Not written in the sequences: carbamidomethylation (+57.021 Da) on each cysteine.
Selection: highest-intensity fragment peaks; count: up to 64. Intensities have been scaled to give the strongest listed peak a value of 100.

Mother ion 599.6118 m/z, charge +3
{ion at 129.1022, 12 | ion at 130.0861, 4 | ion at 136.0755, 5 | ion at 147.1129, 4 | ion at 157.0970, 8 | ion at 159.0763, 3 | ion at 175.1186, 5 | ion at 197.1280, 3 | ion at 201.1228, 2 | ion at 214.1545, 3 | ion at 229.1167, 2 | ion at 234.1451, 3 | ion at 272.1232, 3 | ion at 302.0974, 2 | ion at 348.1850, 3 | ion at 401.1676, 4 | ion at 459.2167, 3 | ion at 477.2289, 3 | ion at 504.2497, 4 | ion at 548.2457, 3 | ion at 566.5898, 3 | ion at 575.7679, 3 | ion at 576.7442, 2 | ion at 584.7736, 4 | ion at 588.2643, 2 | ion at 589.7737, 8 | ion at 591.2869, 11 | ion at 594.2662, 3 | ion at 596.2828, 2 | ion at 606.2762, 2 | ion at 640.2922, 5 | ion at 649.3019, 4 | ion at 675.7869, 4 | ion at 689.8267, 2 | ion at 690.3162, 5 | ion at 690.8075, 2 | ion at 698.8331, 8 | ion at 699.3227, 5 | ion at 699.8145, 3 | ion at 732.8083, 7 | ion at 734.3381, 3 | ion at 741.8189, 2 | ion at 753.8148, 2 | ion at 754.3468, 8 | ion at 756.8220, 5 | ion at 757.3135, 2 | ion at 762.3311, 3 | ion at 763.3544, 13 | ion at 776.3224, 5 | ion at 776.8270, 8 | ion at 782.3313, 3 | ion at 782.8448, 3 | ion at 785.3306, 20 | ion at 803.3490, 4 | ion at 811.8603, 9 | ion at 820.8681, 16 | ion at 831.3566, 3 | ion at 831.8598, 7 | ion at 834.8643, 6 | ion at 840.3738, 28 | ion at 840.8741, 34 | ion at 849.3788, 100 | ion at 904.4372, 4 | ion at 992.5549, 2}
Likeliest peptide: VGDEVEIIGLQEENSK + a calcium ion in place of two protons (+37.947 Da) (site open)
ID confidence: high
From protein: Elongation factor Tu (tuf, A0ABN3ZL50)
Protein positions: 240-255
Protein's organism: Bacillus atrophaeus
Peak identities:
ion	m/z
y15++	849.38
y15-NH3++	840.87
y15-H2O++	840.37
y14++	820.87
y13++	763.35
a2	129.10
y14-H2O++	811.86
b2	157.10
y12++	698.83
y13-H2O++	754.35
y11-H2O++	640.29
y12-NH3++	690.32
y1-NH3	130.09
y8	904.44
y1	147.11
y11++	649.30
b4	401.17
y6	734.34
b3	272.12
y4	477.23
y15+++	566.59
y2	234.15
y4-H2O	459.22
y3	348.19
int EV	229.12
y5	606.28
y12-H2O++	689.83
y5-H2O	588.26
int EV-CO	201.12
int GDE	302.10

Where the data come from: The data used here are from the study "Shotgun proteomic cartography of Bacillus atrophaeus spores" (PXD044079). This one is from Bacillus atrophaeus ATCC 9372. The sample: strain: ATCC 9372; material: spores; extract: SDS-PAGE single band, trypsin digest. Protease: trypsin. Mass spectrometer: Q Exactive HF.